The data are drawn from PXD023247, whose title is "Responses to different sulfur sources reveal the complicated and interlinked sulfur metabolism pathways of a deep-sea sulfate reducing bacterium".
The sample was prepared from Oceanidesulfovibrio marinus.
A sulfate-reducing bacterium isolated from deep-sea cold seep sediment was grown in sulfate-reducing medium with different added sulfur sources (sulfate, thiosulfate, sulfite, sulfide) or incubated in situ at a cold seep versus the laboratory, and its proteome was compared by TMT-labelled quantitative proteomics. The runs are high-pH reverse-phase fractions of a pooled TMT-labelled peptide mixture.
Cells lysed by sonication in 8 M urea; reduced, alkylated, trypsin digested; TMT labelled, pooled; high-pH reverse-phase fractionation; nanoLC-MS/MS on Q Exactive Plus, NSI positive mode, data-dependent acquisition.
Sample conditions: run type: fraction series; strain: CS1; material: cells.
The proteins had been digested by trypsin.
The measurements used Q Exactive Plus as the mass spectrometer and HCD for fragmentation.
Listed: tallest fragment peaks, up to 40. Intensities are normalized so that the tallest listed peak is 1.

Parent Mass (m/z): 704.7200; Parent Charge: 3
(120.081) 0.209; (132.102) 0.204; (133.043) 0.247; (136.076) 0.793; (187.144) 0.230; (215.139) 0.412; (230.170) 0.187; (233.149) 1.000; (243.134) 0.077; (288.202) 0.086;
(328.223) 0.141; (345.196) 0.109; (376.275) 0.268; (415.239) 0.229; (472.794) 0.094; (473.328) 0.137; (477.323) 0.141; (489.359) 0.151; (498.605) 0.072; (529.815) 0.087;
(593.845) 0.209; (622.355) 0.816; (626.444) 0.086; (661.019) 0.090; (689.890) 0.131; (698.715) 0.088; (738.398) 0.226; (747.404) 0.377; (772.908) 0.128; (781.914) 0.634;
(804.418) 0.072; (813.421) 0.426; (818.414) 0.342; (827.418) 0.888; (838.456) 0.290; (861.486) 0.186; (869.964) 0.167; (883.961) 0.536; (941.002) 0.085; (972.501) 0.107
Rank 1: [TMT6plex]-DK[TMT6plex]LENQGYSC[Carbamidomethyl]LLTL
Reliability: near certain, 99%
Not ruled out: nothing close
Calculated mass: 2111.1338 Da
Backbone bonds with an ion: 10 of 13
Protein match: Adenine phosphoribosyltransferase (apt, A0A6P1ZHR8)
Residues the ladder does not order: K2-E4, Y8-S9
Ions assigned: 132.102 -> y1, 233.149 -> y2, 345.196 -> b1, 472.794 -> b4 2+, 529.815 -> b5 2+, 593.845 -> b6 2+, 622.355 -> b7 2+, 747.404 -> b9 2+, 827.418 -> b10 2+, 883.961 -> b11 2+, 215.139 -> y2-H2O, 328.223 -> y3-H2O, 738.398 -> b9-H2O 2+, 818.414 -> b10-H2O 2+, 698.715 -> p-H2O 3+, 243.134 -> int LE, 133.043 -> Imm-C(cam), 136.076 -> Imm-Y, 230.170 -> tag ion